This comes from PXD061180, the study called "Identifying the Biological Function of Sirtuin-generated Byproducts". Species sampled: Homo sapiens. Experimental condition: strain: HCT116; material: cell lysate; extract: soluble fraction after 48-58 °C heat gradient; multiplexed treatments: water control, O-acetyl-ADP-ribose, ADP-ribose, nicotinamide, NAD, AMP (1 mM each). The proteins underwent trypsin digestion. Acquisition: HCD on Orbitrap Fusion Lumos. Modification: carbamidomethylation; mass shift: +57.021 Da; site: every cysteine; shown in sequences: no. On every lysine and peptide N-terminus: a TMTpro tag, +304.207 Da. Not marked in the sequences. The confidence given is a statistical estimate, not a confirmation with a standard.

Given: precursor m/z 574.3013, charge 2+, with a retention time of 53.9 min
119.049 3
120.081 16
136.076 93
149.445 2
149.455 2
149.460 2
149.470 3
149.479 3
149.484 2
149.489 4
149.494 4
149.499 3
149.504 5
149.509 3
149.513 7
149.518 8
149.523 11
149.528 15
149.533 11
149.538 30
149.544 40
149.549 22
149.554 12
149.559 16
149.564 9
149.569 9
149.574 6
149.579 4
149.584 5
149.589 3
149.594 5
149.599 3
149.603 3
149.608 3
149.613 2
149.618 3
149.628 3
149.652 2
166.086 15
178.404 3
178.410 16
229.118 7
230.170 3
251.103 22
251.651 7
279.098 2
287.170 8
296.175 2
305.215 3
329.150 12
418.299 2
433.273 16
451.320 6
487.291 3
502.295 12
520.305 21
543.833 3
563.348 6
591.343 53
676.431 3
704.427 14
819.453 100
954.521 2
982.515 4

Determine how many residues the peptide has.
The peptide is 7 residues long.

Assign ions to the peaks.
166.086,y1
329.150,y2
433.273,b1
520.305,b2
591.343,b3
704.427,b4
819.453,b5
982.515,b6
502.295,b2-H2O
563.348,a3
676.431,a4
954.521,a6
229.118,LD internal
251.103,DY-CO internal
279.098,DY internal
120.081,F immonium
136.076,Y immonium
305.215,tag ion

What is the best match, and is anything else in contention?
QSALDYF [confident, 98%]

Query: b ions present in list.
b1, b2, b3, b4, b5 and b6.

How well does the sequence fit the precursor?
Expected m/z 574.3014; deviation -0.1 ppm.